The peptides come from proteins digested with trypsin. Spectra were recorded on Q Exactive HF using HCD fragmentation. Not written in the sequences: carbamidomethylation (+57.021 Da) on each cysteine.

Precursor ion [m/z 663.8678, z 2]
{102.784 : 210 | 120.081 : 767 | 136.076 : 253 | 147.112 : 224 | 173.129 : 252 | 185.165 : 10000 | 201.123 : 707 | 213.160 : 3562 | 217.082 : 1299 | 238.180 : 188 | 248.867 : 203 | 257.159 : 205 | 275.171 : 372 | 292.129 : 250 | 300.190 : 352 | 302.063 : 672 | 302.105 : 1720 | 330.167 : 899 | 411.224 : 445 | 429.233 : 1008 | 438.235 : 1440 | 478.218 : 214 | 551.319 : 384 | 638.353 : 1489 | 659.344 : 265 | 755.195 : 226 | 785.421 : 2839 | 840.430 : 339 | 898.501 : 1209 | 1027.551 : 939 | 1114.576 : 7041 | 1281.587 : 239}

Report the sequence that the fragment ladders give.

The 2+ precursor at m/z 663.8678 corresponds to a neutral mass of 1325.721 Da.

Beginning at water plus a proton (19.018), read the y ions from the C-terminus:
y1 147.112: +128.094 = K
y2 275.171: +128.059 = Q
y3 438.235: +163.064 = Y
y4 551.319: +113.084 = L/I
y5 638.353: +87.034 = S
y6 785.421: +147.068 = F
y7 898.501: +113.080 = L/I
y8 1027.551: +129.050 = E
y9 1114.576: +87.025 = S
Whole peptide (MH+) minus the last y ion: 212.15 = a gap that may be L/I + V (this step gives no order)

We read the b series from the N-terminus, starting from a proton (1.007):
b2 213.160: +212.153 = a gap that may be L/I + V (this step gives no order)
b3 300.190: +87.030 = S
b4 429.233: +129.043 = E

Combined: <212.153>SELFSLYQK. These steps give only the mass of each gap. Read L as L or I.

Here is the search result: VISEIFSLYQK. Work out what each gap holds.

VI accounts for the 212.153 gap (calc. 212.152).
Whole peptide: calculated 1325.723 Da, measured 1325.721.

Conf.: very high
Labelled peaks: y1 = 147.112; y2 = 275.171; y3 = 438.235; y4 = 551.319; y5 = 638.353; y6 = 785.421; y7 = 898.501; y8 = 1027.551; y9 = 1114.576; b2 = 213.160; b3 = 300.190; b4 = 429.233; y2-H2O = 257.159; b4-H2O = 411.224; a2 = 185.165; int. IS-CO = 173.129; int. IS = 201.123; int. SE = 217.082; int. YQ = 292.129; int. ISE = 330.167; imm(F) = 120.081; imm(Y) = 136.076